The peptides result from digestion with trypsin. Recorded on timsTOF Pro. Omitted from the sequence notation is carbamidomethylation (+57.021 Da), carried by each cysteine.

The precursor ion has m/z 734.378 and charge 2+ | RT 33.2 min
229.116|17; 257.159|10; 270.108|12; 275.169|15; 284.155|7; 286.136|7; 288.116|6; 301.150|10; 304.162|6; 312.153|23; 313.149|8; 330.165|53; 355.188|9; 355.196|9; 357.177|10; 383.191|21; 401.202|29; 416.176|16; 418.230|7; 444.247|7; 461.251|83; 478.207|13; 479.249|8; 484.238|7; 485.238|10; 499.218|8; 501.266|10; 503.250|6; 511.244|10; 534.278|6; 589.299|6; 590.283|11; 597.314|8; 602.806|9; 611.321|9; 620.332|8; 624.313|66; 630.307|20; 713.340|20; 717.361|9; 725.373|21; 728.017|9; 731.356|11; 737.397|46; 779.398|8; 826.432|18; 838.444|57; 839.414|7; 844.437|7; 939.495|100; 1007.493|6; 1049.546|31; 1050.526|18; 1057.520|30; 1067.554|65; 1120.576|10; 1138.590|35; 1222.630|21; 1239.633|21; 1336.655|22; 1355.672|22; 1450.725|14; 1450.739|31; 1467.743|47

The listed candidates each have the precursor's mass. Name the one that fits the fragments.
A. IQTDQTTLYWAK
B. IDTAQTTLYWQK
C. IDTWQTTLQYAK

Option B, IDTAQTTLYWQK.

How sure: 0.99
Annotated peaks: 229.116 is b2, 257.159 is y2-18, 270.108 is DTA-18 internal, 275.169 is y2, 288.116 is DTA internal, 301.150 is TAQ internal, 312.153 is b3-18, 330.165 is b3, 383.191 is b4-18, 401.202 is b4, 416.176 is DTAQ internal, 444.247 is QTTL internal, 461.251 is y3, 478.207 is YWQ internal, 479.249 is TTLY internal, 511.244 is b5-18, 534.278 is y8^2, 611.321 is y10-18^2, 624.313 is y4, 630.307 is b6, 713.340 is b7-18, 725.373 is precursor-18^2, 731.356 is b7, 737.397 is y5, 826.432 is b8-18, 838.444 is y6, 844.437 is b8, 939.495 is y7, 1007.493 is b9, 1049.546 is y8-18, 1050.526 is y8-17, 1067.554 is y8, 1120.576 is y9-18, 1138.590 is y9, 1239.633 is y10, 1336.655 is y11-18, 1467.743 is precursor